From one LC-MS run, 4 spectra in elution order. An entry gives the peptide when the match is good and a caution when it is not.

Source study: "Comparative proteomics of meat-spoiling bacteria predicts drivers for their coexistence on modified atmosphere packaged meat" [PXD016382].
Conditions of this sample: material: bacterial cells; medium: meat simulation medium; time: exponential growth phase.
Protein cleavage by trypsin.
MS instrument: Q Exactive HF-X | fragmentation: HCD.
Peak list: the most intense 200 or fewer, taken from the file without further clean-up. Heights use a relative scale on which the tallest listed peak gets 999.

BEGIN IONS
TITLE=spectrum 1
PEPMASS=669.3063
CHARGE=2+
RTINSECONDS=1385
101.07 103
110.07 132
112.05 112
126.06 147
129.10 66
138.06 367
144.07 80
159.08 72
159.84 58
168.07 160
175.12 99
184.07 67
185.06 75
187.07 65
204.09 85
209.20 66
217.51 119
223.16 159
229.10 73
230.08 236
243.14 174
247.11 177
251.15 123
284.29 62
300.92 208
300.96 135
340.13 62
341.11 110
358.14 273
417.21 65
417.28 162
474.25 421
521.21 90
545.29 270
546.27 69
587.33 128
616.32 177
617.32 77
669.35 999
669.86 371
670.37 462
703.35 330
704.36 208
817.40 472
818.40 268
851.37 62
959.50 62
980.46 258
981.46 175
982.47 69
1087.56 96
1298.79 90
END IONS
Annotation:
175.12 y1 +R
474.25 y4 +GNQ
545.29 y5 +A
616.32 y6 +A
703.35 y7 +S
817.40 y8 +N
980.46 y9 +Y
230.08 b2 +N(deam)N
358.14 b3 +Q
521.21 b4 +Y
340.13 b3-H2O
341.11 b3-NH3
159.08 int SA
101.07 Imm-Q
617.32 y6 M+1
704.36 y7 M+1
818.40 y8 M+1
981.46 y9 M+1
982.47 y9 M+2
Likeliest peptide: N(deam)NQYNSAAGNQR (0.65); or NN(deam)QYNSAAGNQR (0.35)
From protein: DnaD domain protein (RAK27_15720, A0AAW9JZM0)
Measured neutral mass: 1336.598 Da

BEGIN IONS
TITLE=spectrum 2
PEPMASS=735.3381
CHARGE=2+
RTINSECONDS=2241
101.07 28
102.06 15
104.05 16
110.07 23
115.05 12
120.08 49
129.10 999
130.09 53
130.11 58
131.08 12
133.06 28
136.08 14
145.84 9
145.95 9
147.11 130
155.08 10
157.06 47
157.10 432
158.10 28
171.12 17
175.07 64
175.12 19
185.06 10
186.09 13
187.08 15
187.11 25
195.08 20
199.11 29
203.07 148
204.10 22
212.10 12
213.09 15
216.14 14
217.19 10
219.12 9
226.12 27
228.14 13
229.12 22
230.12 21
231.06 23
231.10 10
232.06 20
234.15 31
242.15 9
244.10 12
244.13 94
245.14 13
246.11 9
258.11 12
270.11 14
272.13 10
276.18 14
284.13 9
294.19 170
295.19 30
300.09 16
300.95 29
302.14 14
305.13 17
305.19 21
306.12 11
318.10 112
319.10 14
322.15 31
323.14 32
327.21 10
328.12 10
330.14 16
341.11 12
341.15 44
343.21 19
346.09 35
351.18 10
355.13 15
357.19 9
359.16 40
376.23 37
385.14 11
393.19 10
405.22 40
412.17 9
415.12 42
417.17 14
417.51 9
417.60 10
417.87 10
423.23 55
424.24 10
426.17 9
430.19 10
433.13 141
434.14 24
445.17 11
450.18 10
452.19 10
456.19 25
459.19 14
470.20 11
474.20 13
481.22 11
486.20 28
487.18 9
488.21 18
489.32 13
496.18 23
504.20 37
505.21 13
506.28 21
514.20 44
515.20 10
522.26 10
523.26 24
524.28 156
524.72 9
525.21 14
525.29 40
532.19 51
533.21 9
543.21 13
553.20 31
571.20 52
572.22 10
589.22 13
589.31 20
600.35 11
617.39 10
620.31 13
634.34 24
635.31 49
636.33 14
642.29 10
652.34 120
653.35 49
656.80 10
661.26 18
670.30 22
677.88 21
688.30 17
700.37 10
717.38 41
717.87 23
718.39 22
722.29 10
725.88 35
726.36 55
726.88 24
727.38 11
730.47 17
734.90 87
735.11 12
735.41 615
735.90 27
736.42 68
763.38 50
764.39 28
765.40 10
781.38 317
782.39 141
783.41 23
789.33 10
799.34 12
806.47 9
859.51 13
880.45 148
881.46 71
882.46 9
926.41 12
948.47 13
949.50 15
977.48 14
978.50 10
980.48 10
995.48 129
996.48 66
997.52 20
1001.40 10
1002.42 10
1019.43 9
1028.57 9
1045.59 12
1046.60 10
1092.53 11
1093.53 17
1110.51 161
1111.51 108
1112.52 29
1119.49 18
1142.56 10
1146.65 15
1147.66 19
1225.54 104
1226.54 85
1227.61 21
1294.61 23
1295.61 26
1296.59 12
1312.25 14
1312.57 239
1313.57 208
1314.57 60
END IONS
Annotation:
147.11 y1 +K
294.19 y2 +F
423.23 y3 +E
524.28 y4 +T
652.34 y5 +Q
781.38 y6 +E
880.45 y7 +V
995.48 y8 +D
1110.51 y9 +D
1225.54 y10 +D
1312.57 y11 +S
157.10 b2 +GV
244.13 b3 +S
359.16 b4 +D
589.22 b6 +DD
130.09 y1-NH3
405.22 y3-H2O
635.31 y5-NH3
763.38 y6-H2O
226.12 b3-H2O
341.15 b4-H2O
571.20 b6-H2O
129.10 a2
216.14 a3
175.07 int SD-CO
185.06 int SD-H2O
187.11 int VS
203.07 int SD
212.10 int QT-H2O
213.09 int TE-H2O
229.12 int VE
230.12 int QT
231.06 int DD
231.10 int TE
258.11 int EQ
300.09 int SDD-H2O
302.14 int VSD
318.10 int SDD
346.09 int DDD
433.13 int SDDD
101.07 Imm-Q
102.06 Imm-E
120.08 Imm-F
130.11 a2 M+1
158.10 b2 M+1
245.14 b3 M+1
295.19 y2 M+1
319.10 int SDD M+1
653.35 y5 M+1
764.39 y6-H2O M+1
782.39 y6 M+1
881.46 y7 M+1
882.46 y7 M+2
996.48 y8 M+1
1111.51 y9 M+1
1112.52 y9 M+2
1226.54 y10 M+1
1313.57 y11 M+1
1314.57 y11 M+2
Likeliest peptide: GVSDDDVEQTEFK via the M+1 peak (0.99)
Elemental formula: C61H93N15O27
Intensity explained: 63%
From protein: Mannosylglycerate hydrolase (mngB, A0AAW9K795)
Measured neutral mass: 1468.662 Da (M+1 peak)
Order taken from the database: G1-V2

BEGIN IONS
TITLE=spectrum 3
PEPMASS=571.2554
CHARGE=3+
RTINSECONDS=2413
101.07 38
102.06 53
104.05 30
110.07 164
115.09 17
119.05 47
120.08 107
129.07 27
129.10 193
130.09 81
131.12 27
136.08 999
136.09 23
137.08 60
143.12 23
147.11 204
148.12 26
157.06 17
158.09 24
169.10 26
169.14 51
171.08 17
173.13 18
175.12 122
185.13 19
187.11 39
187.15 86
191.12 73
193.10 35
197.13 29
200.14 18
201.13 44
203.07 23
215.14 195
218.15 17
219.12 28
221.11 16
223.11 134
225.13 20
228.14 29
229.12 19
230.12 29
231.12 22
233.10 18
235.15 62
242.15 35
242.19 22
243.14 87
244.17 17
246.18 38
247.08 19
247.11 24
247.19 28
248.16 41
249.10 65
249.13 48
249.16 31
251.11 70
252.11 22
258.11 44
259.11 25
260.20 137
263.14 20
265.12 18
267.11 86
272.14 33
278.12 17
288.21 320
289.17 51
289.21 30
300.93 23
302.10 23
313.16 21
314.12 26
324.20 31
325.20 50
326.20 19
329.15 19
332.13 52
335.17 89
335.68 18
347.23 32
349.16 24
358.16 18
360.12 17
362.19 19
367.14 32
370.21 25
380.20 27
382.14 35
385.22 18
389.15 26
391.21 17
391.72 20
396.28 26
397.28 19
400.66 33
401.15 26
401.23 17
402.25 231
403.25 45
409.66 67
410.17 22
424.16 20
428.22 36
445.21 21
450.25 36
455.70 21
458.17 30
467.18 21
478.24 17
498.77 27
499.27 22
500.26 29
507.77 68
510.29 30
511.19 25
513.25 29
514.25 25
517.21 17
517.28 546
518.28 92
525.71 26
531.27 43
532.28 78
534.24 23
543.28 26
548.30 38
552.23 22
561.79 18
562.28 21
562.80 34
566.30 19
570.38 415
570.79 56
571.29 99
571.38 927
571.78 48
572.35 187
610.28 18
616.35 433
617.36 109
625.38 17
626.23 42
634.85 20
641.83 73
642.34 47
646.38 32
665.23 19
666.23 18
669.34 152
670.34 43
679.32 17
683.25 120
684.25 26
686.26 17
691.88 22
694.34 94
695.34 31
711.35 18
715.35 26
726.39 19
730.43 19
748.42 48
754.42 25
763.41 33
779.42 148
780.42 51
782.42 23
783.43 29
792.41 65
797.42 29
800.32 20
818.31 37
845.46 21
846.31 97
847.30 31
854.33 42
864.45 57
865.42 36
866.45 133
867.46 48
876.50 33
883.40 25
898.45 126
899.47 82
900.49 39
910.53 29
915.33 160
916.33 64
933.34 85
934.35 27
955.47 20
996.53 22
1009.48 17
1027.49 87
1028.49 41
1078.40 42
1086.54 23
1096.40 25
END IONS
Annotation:
175.12 y1 +R
289.17 y2 +N
402.25 y3 +L
517.28 y4 +D
616.35 y5 +V
779.42 y6 +Y
866.45 y7 +S
1086.54 y9 +GY
367.14 b3 +N(deam)NH
424.16 b4 +G
511.19 b5 +S
626.23 b6 +D
683.25 b7 +G
846.31 b8 +Y
933.34 b9 +S
467.18 b9 2+
158.09 y1-NH3
272.14 y2-NH3
385.22 y3-NH3
499.27 y4-H2O
500.26 y4-NH3
665.23 b7-H2O
666.23 b7-NH3
915.33 b9-H2O
458.17 b9-H2O 2+
1078.40 b10-H2O
200.14 int LN-CO
201.13 int DL-CO
203.07 int SD
223.11 int YS-CO
228.14 int LN
229.12 int DL
233.10 int YS-H2O
235.15 int YV-CO
251.11 int YS
252.11 int NH
263.14 int YV
110.07 Imm-H
136.08 Imm-Y
137.08 Imm-Y M+1
403.25 y3 M+1
518.28 y4 M+1
617.36 y5 M+1
684.25 b7 M+1
780.42 y6 M+1
916.33 b9-H2O M+1
934.35 b9 M+1
Likeliest peptide: N(deam)NHGSDGYSYVDLNR (0.80); or NN(deam)HGSDGYSYVDLNR (0.20)
From protein: Aspartyl/glutamyl-tRNA(Asn/Gln) amidotransferase subunit B (gatB, A0AAW9JTS0)
Measured neutral mass: 1710.744 Da

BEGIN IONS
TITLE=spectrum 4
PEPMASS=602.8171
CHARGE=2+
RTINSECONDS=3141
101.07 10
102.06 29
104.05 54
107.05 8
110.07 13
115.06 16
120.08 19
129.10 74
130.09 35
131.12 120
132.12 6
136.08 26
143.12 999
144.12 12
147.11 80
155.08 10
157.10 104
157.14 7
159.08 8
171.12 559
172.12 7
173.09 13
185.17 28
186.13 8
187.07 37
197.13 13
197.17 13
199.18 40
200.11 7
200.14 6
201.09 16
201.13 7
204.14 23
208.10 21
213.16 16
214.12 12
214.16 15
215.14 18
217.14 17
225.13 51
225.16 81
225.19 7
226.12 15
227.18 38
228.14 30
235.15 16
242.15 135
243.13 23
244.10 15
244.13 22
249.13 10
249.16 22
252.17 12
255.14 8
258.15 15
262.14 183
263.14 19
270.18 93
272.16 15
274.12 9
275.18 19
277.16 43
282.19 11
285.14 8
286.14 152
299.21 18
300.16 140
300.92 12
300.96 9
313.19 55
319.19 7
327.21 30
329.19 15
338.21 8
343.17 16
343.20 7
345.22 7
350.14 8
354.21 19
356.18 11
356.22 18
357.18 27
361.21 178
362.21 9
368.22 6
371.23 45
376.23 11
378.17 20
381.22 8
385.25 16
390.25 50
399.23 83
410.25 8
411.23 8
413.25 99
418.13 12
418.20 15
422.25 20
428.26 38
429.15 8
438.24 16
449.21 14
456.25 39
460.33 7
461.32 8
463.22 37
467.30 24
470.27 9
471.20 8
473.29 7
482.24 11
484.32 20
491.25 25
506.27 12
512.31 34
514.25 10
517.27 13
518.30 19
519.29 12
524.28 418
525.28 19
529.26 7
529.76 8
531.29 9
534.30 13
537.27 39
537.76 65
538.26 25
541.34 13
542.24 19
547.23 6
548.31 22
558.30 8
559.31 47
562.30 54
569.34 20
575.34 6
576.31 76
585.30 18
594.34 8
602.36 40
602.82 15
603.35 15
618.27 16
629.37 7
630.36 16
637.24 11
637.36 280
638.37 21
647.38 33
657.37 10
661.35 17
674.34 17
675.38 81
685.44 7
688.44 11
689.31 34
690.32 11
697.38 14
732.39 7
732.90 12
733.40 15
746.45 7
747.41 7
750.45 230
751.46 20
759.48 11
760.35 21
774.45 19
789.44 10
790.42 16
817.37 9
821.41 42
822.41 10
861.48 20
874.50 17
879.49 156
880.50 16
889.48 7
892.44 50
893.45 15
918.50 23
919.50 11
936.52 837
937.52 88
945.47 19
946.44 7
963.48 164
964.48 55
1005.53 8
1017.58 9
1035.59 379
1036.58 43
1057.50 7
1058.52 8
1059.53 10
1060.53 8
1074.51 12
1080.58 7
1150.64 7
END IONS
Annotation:
147.11 y1 +K
204.14 y2 +G
275.18 y3 +A
422.25 y4 +F
559.31 y5 +H
674.34 y6 +D
821.41 y7 +F
892.44 y8 +A
963.48 y9 +A
482.24 y9 2+
242.15 b2 +LQ
313.19 b3 +A
1058.52 b10
529.76 b10 2+
129.10 y1-H2O
130.09 y1-NH3
186.13 y2-H2O
258.15 y3-NH3
945.47 y9-H2O
1074.51 y10-NH3
537.27 y10-H2O 2+
537.76 y10-NH3 2+
225.13 b2-NH3
214.16 a2
602.82 precursor 2+
101.07 Imm-Q
110.07 Imm-H
120.08 Imm-F
538.26 y10-NH3 2+ M+1
822.41 y7 M+1
893.45 y8 M+1
964.48 y9 M+1
1059.53 b10 M+1
1060.53 b10 M+2
Likeliest peptide: LQAAFDHFAGK (0.90)
Elemental formula: C56H81N15O15
Intensity explained: 13%
From protein: D-ribose ABC transporter substrate-binding protein (RAK27_09695, A0AAW9K6B9)
Measured neutral mass: 1203.620 Da
Order taken from the database: L1-Q2